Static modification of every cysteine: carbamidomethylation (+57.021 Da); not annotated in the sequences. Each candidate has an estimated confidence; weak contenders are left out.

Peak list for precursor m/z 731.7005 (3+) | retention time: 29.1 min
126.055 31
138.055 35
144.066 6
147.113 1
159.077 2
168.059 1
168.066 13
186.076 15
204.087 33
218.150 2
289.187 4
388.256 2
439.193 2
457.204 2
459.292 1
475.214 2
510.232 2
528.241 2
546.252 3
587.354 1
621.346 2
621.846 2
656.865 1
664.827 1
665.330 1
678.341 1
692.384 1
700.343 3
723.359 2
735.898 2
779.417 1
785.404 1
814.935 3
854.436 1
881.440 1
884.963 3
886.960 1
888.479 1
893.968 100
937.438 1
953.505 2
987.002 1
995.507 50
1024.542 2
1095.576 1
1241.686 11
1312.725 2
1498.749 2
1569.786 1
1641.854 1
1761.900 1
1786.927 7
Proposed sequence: SAASSAAPKQATEQAVAAK plus O-linked sugar of composition HexNAc2 (+406.159 Da), site not determined
Certainty: strong, 90%
Observed mass: 2192.080 Da
What each peak is:
HexNAc fragment oxonium: 138.06
HexNAc fragment oxonium: 144.07
y1: 147.11
b2: 159.08
HexNAc-2H2O oxonium: 168.07
HexNAc-H2O oxonium: 186.08
HexNAc oxonium: 204.09
y2: 218.15
y3: 289.19
y4: 388.26
b6-H2O: 457.20
y5: 459.29
b6: 475.21
b7-H2O: 528.24
b7: 546.25
y6: 587.35
y12^2: 621.35
y12^2 iso1: 621.85
y13^2: 656.87
b14^2: 664.83
b14^2 iso1: 665.33
y14^2: 692.38
b15^2: 700.34
y15^2: 735.90
y16^2: 779.42
b17^2: 785.40
y17^2: 814.94
y9: 888.48
Y0^2: 893.97
Y1^2: 995.51
y12: 1241.69
y13: 1312.73
b16: 1498.75
b17: 1569.79
Y0: 1786.93

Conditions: Proteins carried in extracellular vesicles of the probiotic Lactiplantibacillus plantarum PCM 2675 were identified by shotgun proteomics. Vesicles were isolated from cells grown on MRS agar, and two biological replicates were analysed; there is no comparison group in this dataset. Conditions of this sample: organism: Lactiplantibacillus plantarum; strain: PCM 2675; material: extracellular vesicles; medium: MRS agar. Digestion enzyme: trypsin. Instrument | Q Exactive HF.